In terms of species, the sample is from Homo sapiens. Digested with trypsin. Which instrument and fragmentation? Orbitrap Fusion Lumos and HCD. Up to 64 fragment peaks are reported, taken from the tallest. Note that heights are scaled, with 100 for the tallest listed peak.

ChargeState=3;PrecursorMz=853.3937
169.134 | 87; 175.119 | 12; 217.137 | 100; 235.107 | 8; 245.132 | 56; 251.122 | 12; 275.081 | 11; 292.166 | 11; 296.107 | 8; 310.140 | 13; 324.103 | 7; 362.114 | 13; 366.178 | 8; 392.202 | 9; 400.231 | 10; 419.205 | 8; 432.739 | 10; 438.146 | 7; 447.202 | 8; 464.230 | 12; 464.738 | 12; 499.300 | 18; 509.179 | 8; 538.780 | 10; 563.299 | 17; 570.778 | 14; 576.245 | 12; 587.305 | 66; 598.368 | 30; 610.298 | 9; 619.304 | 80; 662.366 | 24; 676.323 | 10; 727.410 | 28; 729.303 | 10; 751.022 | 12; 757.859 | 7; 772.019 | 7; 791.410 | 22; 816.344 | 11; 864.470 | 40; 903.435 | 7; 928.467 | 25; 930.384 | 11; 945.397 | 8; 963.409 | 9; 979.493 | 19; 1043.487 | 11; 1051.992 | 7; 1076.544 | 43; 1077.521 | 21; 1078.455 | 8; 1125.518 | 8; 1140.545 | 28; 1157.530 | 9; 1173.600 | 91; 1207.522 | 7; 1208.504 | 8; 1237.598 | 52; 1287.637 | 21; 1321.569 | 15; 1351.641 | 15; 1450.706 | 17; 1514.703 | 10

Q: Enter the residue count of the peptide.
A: 21 residues long.

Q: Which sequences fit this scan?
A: LMFSNC[Carbamidomethyl]YKYNPPDHEVVAM[Oxidation]AR, probability 0.99

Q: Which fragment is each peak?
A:
y1 175.119
y4 464.230
y5 563.299
y6 662.366
y7 791.410
y8 928.467
y8++ 464.738
y9 1043.487
y10 1140.545
y10++ 570.778
y11 1237.598
y11++ 619.304
y12 1351.641
y12++ 676.323
y13 1514.703
y13++ 757.859
y15++ 903.435
y19++ 1157.530
y19+++ 772.019
b2 245.132
b3 392.202
b9 1207.522
b10 1321.569
y4-CH4SO 400.231
y4-NH3 447.202
y5-CH4SO 499.300
y6-CH4SO 598.368
y7-CH4SO 727.410
y8-CH4SO 864.470
y8-CH4SO++ 432.739
y9-CH4SO 979.493
y10-CH4SO 1076.544
y10-CH4SO++ 538.780
y11-CH4SO 1173.600
y11-CH4SO++ 587.305
y11-H2O++ 610.298
y12-CH4SO 1287.637
y13-CH4SO 1450.706
y19-CH4SO++ 1125.518
b5-NH3 576.245
a2 217.137
internal FS 235.107
internal NC[Carbamidomethyl] 275.081
internal YK 292.166
internal C[Carbamidomethyl]Y-CO 296.107
internal PPD 310.140
internal C[Carbamidomethyl]Y 324.103
internal SNC[Carbamidomethyl] 362.114
internal HEV 366.178
internal NC[Carbamidomethyl]Y 438.146
internal FSNC[Carbamidomethyl] 509.179